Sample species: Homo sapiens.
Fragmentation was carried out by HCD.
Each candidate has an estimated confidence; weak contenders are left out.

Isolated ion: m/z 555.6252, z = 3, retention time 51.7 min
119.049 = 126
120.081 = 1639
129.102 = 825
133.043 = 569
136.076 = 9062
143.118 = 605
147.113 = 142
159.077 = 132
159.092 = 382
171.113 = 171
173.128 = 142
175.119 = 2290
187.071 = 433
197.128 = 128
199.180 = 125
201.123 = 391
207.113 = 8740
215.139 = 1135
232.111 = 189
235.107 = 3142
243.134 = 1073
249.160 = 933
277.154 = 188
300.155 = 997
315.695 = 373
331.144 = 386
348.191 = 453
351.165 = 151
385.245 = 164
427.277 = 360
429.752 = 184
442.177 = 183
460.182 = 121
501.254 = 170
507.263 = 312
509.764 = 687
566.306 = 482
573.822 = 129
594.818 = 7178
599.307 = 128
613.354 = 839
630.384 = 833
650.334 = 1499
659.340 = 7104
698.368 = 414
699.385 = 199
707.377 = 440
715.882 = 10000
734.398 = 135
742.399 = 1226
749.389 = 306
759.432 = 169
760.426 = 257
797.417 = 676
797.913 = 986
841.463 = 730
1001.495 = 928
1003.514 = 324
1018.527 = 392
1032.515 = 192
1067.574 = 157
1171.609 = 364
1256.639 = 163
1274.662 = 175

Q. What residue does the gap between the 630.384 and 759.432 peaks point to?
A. Delta = 129.048; match: glutamate (E) (residue mass 129.043).

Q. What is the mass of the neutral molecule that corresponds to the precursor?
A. Multiplying (m/z − 1.00728) by 3 gives a neutral mass of 1663.854 Da.

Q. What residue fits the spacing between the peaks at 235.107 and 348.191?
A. A residue mass of 113.084, that of leucine or isoleucine (L/I), matches the observed gap of 113.084.

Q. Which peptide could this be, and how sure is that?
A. AYLEGLC[+57.0215]VEWLRR - 99%

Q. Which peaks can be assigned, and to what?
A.
C(cam) immonium	133.04
Y immonium	136.08
internal GL-CO	143.12
internal EG-CO	159.08
W immonium	159.09
internal GL	171.11
y1	175.12
internal EG	187.07
a2	207.11
internal LE-CO	215.14
b2	235.11
internal LE	243.13
internal YL-CO	249.16
internal YL	277.15
internal LEG	300.16
y4++	315.70
internal GLC[+57.0215]	331.14
b3	348.19
y3-NH3	427.28
y6++	429.75
y7-NH3++	501.25
y7++	509.76
y8++	566.31
y9++	594.82
y4-NH3	613.35
y4	630.38
y10-H2O++	650.33
y10++	659.34
y11++	715.88
y5-NH3	742.40
y5	759.43
y12++	797.42
y12++ 13C	797.91
y6-NH3	841.46
y7-NH3	1001.50
y7	1018.53
y9-NH3	1171.61

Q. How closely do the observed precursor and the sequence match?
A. Error in ppm: +2.0 (calculated m/z 555.6241).